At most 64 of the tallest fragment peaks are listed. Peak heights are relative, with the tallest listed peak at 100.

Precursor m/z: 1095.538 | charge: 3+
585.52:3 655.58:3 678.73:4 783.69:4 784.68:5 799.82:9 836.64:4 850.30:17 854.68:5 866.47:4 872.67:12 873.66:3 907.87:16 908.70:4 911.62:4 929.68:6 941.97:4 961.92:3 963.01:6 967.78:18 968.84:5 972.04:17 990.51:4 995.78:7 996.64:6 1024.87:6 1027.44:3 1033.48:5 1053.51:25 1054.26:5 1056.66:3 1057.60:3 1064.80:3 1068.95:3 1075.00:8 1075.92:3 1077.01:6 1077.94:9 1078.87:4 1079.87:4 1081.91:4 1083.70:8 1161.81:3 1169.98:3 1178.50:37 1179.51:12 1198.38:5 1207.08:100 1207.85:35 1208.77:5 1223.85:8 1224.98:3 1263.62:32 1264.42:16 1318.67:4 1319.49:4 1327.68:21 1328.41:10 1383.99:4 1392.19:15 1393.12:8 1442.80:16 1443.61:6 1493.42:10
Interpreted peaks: 799.82 y16 2+ | 850.30 y17 2+ | 907.87 y18 2+ | 972.04 y19 2+ | 1053.51 y20 2+ | 1178.50 y22 2+ | 1207.08 y23 2+ | 1263.62 y24 2+ | 1327.68 y25 2+ | 1392.19 y26 2+ | 1442.80 y27 2+ | 1493.42 y28 2+ | 872.67 b16 2+ or b8
Assignment: DALTTEQLGYSYQDTGDAWASARPTIVAGAR
Confidence: secure, 99%
Lower-ranked matches: n/a
PTMs: none; Backbone bonds with an ion: 12 of 30; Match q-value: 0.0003; Protein match: Tyrosinase copper-binding domain-containing protein (SELMODRAFT_185154, D8T3T5); Residues: 415-445; Species: Selaginella moellendorffii; Observed mass: 3283.592 Da; Order taken from the database: D1-L3, Y10-S11, G16-R31

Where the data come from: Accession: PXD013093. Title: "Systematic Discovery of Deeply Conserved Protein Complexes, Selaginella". The sample material stems from Selaginella moellendorffii. The sample: run type: fraction series; material: green tissue; extract: native protein extract, size exclusion chromatography; fraction: SEC fraction 30. Peptides were produced with trypsin as the protease. Recorded on Orbitrap Fusion Lumos. Fragment m/z values are accurate only to about 0.5.